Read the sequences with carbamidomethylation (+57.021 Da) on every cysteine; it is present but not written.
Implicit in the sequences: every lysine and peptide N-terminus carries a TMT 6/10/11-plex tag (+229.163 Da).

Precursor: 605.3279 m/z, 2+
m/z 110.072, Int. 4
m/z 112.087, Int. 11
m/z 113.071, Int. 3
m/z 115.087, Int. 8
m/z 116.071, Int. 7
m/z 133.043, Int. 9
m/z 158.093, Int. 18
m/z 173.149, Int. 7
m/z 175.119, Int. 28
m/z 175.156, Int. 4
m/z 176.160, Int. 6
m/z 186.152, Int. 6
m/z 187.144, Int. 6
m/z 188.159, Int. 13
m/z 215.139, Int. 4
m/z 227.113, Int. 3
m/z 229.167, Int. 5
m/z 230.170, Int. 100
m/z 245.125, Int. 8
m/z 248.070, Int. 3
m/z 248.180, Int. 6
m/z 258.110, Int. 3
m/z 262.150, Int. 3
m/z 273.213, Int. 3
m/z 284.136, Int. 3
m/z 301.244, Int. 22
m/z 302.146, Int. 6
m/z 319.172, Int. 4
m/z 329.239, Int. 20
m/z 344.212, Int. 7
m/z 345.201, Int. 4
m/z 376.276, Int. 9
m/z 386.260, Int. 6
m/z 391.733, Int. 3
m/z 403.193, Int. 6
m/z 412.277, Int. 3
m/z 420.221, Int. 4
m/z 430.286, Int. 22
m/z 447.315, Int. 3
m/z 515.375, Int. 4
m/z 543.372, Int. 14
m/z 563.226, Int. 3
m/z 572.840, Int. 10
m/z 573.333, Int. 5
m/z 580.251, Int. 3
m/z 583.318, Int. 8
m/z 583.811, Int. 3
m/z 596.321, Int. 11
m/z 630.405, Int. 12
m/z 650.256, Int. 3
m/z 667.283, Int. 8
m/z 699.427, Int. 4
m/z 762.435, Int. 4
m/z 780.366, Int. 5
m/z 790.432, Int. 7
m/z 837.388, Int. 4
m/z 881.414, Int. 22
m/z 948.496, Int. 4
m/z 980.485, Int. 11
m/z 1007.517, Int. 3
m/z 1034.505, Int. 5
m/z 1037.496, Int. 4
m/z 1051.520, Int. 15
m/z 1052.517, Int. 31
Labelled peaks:
* 420.221 = y4
* 580.251 = y5
* 667.283 = y6
* 780.366 = y7
* 881.414 = y8
* 329.239 = b1
* 430.286 = b2
* 543.372 = b3
* 630.405 = b4
* 790.432 = b5
* 403.193 = y4-NH3
* 563.226 = y5-NH3
* 650.256 = y6-NH3
* 412.277 = b2-H2O
* 301.244 = a1
* 515.375 = a3
* 762.435 = a5
* 596.321 = precursor-H2O++
* 112.087 = imm(R-NH3)
* 133.043 = imm(C(cam))
* 230.170 = tag ion
What it could be:
- VTISCSGRT (secure, 99%)
Mods: only the fixed ones | Formula: C46[13C]4H89N14[15N]O17S | Calculated mass: 1208.6386 Da | Precursor error: +2.2 ppm | Bond coverage: 5 of 8 | Observed mass: 1208.641 Da | Termini: one end was not made by the enzyme | Stretches of unproven order: S6-T9

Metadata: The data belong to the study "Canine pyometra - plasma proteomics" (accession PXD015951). The biological source of the sample is Canis lupus familiaris. Sample details: material: blood plasma. For digestion, trypsin was used. MS used: Q Exactive Plus.